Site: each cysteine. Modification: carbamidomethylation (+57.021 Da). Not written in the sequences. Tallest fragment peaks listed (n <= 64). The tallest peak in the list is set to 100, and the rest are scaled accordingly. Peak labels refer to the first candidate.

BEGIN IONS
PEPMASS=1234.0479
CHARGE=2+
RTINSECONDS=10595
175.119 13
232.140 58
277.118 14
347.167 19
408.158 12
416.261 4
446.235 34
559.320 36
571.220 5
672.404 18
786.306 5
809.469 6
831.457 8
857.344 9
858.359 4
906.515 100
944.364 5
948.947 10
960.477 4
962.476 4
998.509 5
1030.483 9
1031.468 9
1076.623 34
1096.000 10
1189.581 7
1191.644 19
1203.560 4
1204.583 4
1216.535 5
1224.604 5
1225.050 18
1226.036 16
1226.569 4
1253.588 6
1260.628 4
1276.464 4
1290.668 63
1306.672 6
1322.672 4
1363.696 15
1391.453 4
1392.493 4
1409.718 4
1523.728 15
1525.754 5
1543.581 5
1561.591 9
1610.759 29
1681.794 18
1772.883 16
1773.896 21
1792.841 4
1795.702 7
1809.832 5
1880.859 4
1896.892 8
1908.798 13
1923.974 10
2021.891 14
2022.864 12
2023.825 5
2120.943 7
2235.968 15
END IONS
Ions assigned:
175.119 → y1+ +R
232.140 → y2+ +G
347.167 → y3+ +D
446.235 → y4+ +V
559.320 → y5+ +I
672.404 → y6+ +L
809.469 → y7+ +H
906.515 → y8+ +P
1076.623 → y10+ +GL
1191.644 → y11+ +D
1306.672 → y12+ +D
1363.696 → y13+ +G
1523.728 → y14+ +C
1610.759 → y15+ +S
1681.794 → y16+ +A
1896.892 → y18+ +SQ
948.947 → y18++
1030.483 → y19++ +Y
1096.000 → y20++ +M
277.118 → b2+ +FE
408.158 → b3+ +M
571.220 → b4+ +Y
786.306 → b6+ +SQ
857.344 → b7+ +A
1276.464 → b11+
1561.591 → b14+ +DGL
1795.702 → b16+ +PH
1908.798 → b17+ +L
2120.943 → b19+ +IV
2235.968 → b20+ +D
1792.841 → y17-NH3+
1543.581 → b14-H2O+
1225.050 → p-H2O++
Putative peptide: FEMYSQASCGDDGLPHLIVDGR 90%
Mods: only the fixed ones
Chemical formula: C105H159N29O36S2
Calculated mass: 2466.0944 Da
Mass error: -5.3 ppm
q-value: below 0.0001
Residues whose order the peaks leave open: F1-E2, S5-Q6, G13-L14

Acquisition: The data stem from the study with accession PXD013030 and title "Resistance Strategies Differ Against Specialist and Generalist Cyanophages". Proteins extracted in 2% SDC with sonication, reduced, alkylated and digested twice with trypsin, desalted on C18 tips; label-free reverse-phase nanoLC (180 min gradient) on a Q Exactive Plus, positive mode, top-10 HCD. Conditions of this sample: organism: Synechococcus; treatment: uninfected. The peptides come from proteins digested with trypsin. The peptide ions were fragmented by HCD.